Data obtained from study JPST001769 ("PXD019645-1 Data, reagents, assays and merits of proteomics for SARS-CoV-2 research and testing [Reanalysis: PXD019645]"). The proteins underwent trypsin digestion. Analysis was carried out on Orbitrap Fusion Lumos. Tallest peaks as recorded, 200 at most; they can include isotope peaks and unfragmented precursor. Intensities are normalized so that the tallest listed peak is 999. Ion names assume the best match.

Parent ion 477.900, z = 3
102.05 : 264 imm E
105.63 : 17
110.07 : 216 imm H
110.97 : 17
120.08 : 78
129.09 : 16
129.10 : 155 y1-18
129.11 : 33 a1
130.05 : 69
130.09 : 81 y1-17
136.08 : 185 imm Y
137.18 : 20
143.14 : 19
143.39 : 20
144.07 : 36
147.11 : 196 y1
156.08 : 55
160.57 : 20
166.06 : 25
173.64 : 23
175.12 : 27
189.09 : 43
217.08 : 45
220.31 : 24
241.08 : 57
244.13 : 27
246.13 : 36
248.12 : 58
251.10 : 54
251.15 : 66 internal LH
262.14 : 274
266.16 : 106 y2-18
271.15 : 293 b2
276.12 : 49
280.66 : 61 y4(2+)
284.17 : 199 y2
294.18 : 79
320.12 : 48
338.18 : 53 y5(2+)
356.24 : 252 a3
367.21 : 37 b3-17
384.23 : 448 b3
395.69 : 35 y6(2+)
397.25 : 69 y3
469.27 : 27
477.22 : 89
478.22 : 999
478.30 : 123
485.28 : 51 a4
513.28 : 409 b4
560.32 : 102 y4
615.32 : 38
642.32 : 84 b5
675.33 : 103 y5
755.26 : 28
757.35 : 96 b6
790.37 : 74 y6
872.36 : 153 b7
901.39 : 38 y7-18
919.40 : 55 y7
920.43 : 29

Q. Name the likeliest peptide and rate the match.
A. RNLEEDDYLHK, probability 0.99

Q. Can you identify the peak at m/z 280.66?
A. The ion observed at m/z 280.66 is y4(2+). It represents the last 4 residues (YLHK), charge 2+.